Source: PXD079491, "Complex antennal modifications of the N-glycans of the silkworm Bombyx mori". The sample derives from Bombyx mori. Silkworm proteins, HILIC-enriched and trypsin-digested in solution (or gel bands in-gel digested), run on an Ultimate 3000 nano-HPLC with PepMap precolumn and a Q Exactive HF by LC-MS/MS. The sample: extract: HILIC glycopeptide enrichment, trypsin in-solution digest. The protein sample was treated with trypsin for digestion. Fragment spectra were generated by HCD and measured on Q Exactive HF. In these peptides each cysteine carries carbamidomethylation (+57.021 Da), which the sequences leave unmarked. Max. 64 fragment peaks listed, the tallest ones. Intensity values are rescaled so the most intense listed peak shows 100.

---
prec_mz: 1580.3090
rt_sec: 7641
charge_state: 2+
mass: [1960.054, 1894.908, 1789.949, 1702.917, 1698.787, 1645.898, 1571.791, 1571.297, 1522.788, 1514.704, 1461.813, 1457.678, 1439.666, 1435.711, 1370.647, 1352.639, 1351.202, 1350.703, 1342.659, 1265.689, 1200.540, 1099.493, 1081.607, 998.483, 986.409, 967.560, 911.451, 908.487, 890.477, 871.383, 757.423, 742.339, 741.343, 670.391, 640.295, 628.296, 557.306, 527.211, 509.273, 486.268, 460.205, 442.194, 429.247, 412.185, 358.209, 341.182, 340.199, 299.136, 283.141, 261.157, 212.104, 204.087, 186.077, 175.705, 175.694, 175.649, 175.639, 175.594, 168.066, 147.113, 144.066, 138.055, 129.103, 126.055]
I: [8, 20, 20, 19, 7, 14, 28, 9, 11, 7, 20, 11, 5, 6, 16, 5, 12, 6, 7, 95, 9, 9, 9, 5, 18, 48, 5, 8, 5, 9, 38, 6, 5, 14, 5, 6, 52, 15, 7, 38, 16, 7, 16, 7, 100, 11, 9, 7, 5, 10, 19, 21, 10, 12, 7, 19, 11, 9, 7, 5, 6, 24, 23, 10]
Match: DSKEPANEDLTGLSGPSPVPSNPISIAGAPNK [high]
Mods: none | Molecular formula: C135H219N37O50 | Calculated mass: 3158.5732 Da | Explained intensity: 83% | Bonds covered: 23 of 31 | Source protein: Death-related protein (100216503, B8XWD7) | Precursor neutral mass: 3158.603 Da | Residues the ladder does not order: S2-E4, P5-A6, G12-L13, P16-S17, P18-V19, P20-S21, P23-I24
Interpreted peaks:
| m/z | ion |
|---|---|
| 358.209 | y3 |
| 1265.689 | y13 |
| 557.306 | y6 |
| 967.560 | y10 |
| 757.423 | y8 |
| 486.268 | y5 |
| 1571.791 | precursor-NH3++ |
| 129.103 | y1-H2O |
| 1894.908 | b19 |
| 1461.813 | y15 |
| 1789.949 | y19 |
| 212.104 | int. NP |
| 1702.917 | y18 |
| 986.409 | b9 |
| 429.247 | y4 |
| 1370.647 | b13 |
| 460.205 | b4 |
| 527.211 | int. PANED |
| 1645.898 | y17 |
| 670.391 | y7 |
| 1351.202 | y28++ M+1 |
| 341.182 | y3-NH3 |
| 1457.678 | b14 |
| 1522.788 | y31++ |
| 261.157 | y2 |
| 1200.540 | b11 |
| 1099.493 | b10 |
| 871.383 | b8 |
| 340.199 | y3-H2O |
| 1081.607 | y11 |
| 1571.297 | precursor-H2O++ |
| 1960.054 | y21 |
| 442.194 | b4-H2O |
| 412.185 | int. EPAN |
| 509.273 | int. PSNPI |
| 1698.787 | b17 |
| 1514.704 | b15 |
| 1342.659 | a13 |
| 299.136 | int. PSN |
| 1350.703 | y28++ |
| 742.339 | b7 |
| 628.296 | b6 |
| 640.295 | int. PANEDL |
| 1352.639 | b13-H2O |
| 147.113 | y1 |
| 1439.666 | b14-H2O |
| 283.141 | int. PAN |